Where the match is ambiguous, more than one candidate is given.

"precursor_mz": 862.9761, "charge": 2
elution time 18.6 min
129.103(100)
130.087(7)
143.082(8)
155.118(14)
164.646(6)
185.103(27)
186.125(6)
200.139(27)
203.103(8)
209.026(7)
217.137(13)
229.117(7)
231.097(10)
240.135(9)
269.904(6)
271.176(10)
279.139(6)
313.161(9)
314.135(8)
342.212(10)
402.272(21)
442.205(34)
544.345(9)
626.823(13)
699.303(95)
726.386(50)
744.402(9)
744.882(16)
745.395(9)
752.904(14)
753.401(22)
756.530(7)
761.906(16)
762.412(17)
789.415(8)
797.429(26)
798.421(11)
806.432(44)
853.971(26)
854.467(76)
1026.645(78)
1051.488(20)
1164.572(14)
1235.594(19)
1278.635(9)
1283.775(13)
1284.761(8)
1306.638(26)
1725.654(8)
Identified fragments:
402.272	y4
544.345	y6 +AA
1026.645	y10
185.103	b1 +(+27.99)-R
313.161	b2 +Q
442.205	b3 +E
699.303	b6 +AAD
626.823	b11++
726.386	b13++ +AK
761.906	b14++ +A
797.429	b15++ +A
762.412	y15-NH3++
1051.488	b9-NH3
1164.572	b10-NH3
1235.594	b11-NH3
1306.638	b12-NH3
752.904	b14-H2O++
753.401	b14-NH3++
853.971	precursor-H2O++
854.467	precursor-NH3++
143.082	internal AA
200.139	internal AK
271.176	internal AAK
342.212	internal AAKA
Possible peptides:
1. (+27.99)-RQEAADRNVIAAKAAL (75%)
2. something else (25%)

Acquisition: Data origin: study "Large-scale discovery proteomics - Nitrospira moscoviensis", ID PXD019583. The sample was sourced from Nitrospira moscoviensis. Conditions of this sample: strain: M-1; genome: NZ_CP011801.1; material: cells; medium: NOB mineral salts medium with nitrite; setting: membrane bioreactor, steady state; extract: membrane protein fraction (DDM solubilised). The digest was prepared with chymotrypsin. Tandem mass spectra were obtained on Q Exactive.